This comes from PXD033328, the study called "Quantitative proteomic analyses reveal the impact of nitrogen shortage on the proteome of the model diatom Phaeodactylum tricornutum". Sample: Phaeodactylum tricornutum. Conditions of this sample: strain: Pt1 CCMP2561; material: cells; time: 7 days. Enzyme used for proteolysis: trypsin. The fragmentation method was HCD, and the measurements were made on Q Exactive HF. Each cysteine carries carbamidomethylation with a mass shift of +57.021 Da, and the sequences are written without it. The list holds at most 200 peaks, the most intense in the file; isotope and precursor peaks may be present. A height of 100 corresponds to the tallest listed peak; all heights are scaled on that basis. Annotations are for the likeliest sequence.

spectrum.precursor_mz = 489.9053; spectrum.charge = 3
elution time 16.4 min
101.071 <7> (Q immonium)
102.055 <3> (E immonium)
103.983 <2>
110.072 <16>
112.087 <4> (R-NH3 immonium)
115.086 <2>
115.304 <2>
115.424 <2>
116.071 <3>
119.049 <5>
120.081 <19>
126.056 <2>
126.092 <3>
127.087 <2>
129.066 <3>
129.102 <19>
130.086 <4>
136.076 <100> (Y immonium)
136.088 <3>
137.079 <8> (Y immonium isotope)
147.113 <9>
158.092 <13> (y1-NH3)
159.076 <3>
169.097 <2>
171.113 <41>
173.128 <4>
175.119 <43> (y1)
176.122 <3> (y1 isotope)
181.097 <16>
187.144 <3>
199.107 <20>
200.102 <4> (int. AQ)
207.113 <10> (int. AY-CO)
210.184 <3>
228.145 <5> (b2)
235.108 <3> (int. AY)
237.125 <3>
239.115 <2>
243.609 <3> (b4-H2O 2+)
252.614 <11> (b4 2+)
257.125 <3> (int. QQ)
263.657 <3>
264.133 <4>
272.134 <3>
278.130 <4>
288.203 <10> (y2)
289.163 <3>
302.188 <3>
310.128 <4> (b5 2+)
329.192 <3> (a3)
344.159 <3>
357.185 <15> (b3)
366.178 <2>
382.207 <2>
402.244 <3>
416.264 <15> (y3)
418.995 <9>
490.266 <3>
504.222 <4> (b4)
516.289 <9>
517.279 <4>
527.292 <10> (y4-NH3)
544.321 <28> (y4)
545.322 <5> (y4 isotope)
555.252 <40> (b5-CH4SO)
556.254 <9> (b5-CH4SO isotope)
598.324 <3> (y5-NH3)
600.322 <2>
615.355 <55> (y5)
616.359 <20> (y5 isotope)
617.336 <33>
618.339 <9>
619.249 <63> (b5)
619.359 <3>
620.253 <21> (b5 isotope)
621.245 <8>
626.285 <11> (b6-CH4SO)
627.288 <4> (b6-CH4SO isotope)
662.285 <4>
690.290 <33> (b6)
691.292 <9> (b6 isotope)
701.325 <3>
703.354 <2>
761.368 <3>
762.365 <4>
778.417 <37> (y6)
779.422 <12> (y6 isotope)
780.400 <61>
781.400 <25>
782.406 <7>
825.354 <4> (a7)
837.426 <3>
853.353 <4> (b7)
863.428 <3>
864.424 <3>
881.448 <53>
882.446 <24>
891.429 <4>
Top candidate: RAEM(+15.99)DAYAQQLR 99%
PTMs: oxidation on M4
Theoretical neutral mass: 1466.6936 Da
Error: +0.3 ppm
Intensity explained: 56%
Backbone bonds with an ion: 10 of 11
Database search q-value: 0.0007
Protein match: ATPase family AAA domain-containing protein (PTTT1_LOCUS47451, A0A8J9X881)
Protein positions: 76-87
Organism: Phaeodactylum tricornutum
Precursor neutral mass: 1466.694 Da
Residues whose order the peaks leave open: R1-A2